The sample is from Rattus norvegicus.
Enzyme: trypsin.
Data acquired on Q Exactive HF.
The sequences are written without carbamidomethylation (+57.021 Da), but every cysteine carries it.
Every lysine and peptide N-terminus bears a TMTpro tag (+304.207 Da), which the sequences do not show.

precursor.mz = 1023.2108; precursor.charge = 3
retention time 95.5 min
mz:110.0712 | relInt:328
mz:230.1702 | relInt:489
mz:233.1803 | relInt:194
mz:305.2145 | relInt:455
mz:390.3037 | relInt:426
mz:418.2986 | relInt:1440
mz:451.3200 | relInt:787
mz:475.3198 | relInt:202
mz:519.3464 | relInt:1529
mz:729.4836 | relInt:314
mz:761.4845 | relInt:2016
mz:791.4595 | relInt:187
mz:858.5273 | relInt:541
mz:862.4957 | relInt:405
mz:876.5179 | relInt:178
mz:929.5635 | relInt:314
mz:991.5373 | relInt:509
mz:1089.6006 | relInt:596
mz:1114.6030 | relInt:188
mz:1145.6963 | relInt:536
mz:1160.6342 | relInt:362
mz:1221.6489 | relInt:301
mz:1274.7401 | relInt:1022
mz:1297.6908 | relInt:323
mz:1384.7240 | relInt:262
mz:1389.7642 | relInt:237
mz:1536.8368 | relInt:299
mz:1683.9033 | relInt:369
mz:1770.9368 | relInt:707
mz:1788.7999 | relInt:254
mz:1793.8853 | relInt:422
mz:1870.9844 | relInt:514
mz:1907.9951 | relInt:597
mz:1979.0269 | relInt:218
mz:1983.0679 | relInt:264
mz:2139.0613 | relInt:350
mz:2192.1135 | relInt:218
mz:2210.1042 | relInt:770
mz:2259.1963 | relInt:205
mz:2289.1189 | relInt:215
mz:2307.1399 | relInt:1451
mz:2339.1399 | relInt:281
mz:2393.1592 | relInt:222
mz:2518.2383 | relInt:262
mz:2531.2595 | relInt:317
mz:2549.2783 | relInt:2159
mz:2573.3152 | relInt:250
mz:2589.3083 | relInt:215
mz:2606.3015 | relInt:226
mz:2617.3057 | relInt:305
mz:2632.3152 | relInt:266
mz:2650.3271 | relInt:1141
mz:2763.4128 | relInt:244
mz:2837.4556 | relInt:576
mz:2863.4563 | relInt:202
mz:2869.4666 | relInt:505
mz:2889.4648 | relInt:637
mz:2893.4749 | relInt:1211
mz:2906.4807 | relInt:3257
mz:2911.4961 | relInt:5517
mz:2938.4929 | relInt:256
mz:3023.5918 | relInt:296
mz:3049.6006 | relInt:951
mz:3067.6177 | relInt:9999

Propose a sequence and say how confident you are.
LTPLEACAHSFFDELRDPNVK, probability 0.99

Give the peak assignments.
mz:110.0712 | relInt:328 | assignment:H immonium
mz:230.1702 | relInt:489 | assignment:unassigned
mz:233.1803 | relInt:194 | assignment:unassigned
mz:305.2145 | relInt:455 | assignment:cleaved tag
mz:390.3037 | relInt:426 | assignment:a_1
mz:418.2986 | relInt:1440 | assignment:b_1
mz:451.3200 | relInt:787 | assignment:y_1
mz:475.3198 | relInt:202 | assignment:unassigned
mz:519.3464 | relInt:1529 | assignment:b_2
mz:729.4836 | relInt:314 | assignment:b_4
mz:761.4845 | relInt:2016 | assignment:y_4
mz:791.4595 | relInt:187 | assignment:unassigned
mz:858.5273 | relInt:541 | assignment:b_5
mz:862.4957 | relInt:405 | assignment:unassigned
mz:876.5179 | relInt:178 | assignment:y_5
mz:929.5635 | relInt:314 | assignment:b_6
mz:991.5373 | relInt:509 | assignment:unassigned
mz:1089.6006 | relInt:596 | assignment:b_7
mz:1114.6030 | relInt:188 | assignment:unassigned
mz:1145.6963 | relInt:536 | assignment:y_7
mz:1160.6342 | relInt:362 | assignment:b_8
mz:1221.6489 | relInt:301 | assignment:unassigned
mz:1274.7401 | relInt:1022 | assignment:y_8
mz:1297.6908 | relInt:323 | assignment:b_9
mz:1384.7240 | relInt:262 | assignment:b_10
mz:1389.7642 | relInt:237 | assignment:y_9
mz:1536.8368 | relInt:299 | assignment:y_10
mz:1683.9033 | relInt:369 | assignment:y_11
mz:1770.9368 | relInt:707 | assignment:y_12
mz:1788.7999 | relInt:254 | assignment:unassigned
mz:1793.8853 | relInt:422 | assignment:b_13
mz:1870.9844 | relInt:514 | assignment:unassigned
mz:1907.9951 | relInt:597 | assignment:y_13
mz:1979.0269 | relInt:218 | assignment:y_14
mz:1983.0679 | relInt:264 | assignment:unassigned
mz:2139.0613 | relInt:350 | assignment:y_15
mz:2192.1135 | relInt:218 | assignment:b_16
mz:2210.1042 | relInt:770 | assignment:y_16
mz:2259.1963 | relInt:205 | assignment:unassigned
mz:2289.1189 | relInt:215 | assignment:b_17-H2O
mz:2307.1399 | relInt:1451 | assignment:b_17
mz:2339.1399 | relInt:281 | assignment:y_17
mz:2393.1592 | relInt:222 | assignment:unassigned
mz:2518.2383 | relInt:262 | assignment:b_19
mz:2531.2595 | relInt:317 | assignment:y_19-H2O
mz:2549.2783 | relInt:2159 | assignment:y_19
mz:2573.3152 | relInt:250 | assignment:unassigned
mz:2589.3083 | relInt:215 | assignment:a_20
mz:2606.3015 | relInt:226 | assignment:unassigned
mz:2617.3057 | relInt:305 | assignment:b_20
mz:2632.3152 | relInt:266 | assignment:y_20-H2O
mz:2650.3271 | relInt:1141 | assignment:y_20
mz:2763.4128 | relInt:244 | assignment:unassigned
mz:2837.4556 | relInt:576 | assignment:unassigned
mz:2863.4563 | relInt:202 | assignment:unassigned
mz:2869.4666 | relInt:505 | assignment:unassigned
mz:2889.4648 | relInt:637 | assignment:unassigned
mz:2893.4749 | relInt:1211 | assignment:unassigned
mz:2906.4807 | relInt:3257 | assignment:unassigned
mz:2911.4961 | relInt:5517 | assignment:unassigned
mz:2938.4929 | relInt:256 | assignment:unassigned
mz:3023.5918 | relInt:296 | assignment:unassigned
mz:3049.6006 | relInt:951 | assignment:unassigned
mz:3067.6177 | relInt:9999 | assignment:p